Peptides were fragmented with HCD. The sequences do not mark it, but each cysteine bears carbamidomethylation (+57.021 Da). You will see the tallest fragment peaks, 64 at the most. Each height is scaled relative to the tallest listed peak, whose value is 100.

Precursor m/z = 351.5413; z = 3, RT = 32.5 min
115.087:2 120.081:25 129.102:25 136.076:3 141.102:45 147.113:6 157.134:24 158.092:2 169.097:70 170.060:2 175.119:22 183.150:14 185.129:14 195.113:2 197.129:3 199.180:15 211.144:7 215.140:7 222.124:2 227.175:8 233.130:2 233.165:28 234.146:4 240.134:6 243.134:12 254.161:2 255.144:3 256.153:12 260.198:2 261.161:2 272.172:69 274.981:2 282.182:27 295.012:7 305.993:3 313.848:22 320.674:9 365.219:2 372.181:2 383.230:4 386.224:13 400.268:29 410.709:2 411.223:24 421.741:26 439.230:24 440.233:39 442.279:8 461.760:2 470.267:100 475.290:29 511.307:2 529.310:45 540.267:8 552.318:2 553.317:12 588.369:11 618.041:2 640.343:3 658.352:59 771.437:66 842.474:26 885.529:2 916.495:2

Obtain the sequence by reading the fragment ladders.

The precursor appears at m/z 351.5413 with charge 3+; its neutral mass is 1051.602 Da.

y-ion ladder, read starting at the C-terminus, from H2O plus a proton (19.018):
y1 175.119: +156.101 = R
y2 272.172: +97.053 = P
y3 400.268: +128.096 = K
y4 529.310: +129.042 = E
y5 658.352: +129.042 = E
y6 771.437: +113.085 = L/I
y7 842.474: +71.037 = A
Mass difference, last y ion to MH+: 210.14 = a gap (could be L/I + P, in either order)

b series, read from the N-terminus, beginning at a proton (1.007):
b2 211.144: +210.137 = a gap (could be L/I + P, in either order)
b3 282.182: +71.038 = A

So far the sequence reads [210.137]ALEEKPR, with masses in place of the unread parts. Leu and Ile weigh the same, so both are written L.

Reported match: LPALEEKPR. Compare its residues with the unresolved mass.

210.137 Da is LP, whose residues add up to 210.137.
Calculated mass 1051.603 Da; observed 1051.602 Da.

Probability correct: 0.99
Fragment annotation: 470.267 = y(8) 2+, 169.097 = PA internal, 272.172 = y(2), 771.437 = y(6), 658.352 = y(5), 529.310 = y(4), 141.102 = PA-CO internal, 400.268 = y(3), 282.182 = b(3), 842.474 = y(7), 421.741 = y(7) 2+, 157.134 = AL-CO internal, 411.223 = PALE internal, 313.848 = y(8) 3+, 175.119 = y(1), 185.129 = AL internal, 183.150 = a(2), 386.224 = y(6) 2+, 256.153 = y(4)-H2O 2+, 243.134 = LE internal, 320.674 = y(5)-H2O 2+, 540.267 = PALEE internal, 211.144 = b(2), 215.140 = LE-CO internal, 640.343 = y(5)-H2O, 255.144 = y(2)-NH3, 254.161 = y(2)-H2O, 158.092 = y(1)-NH3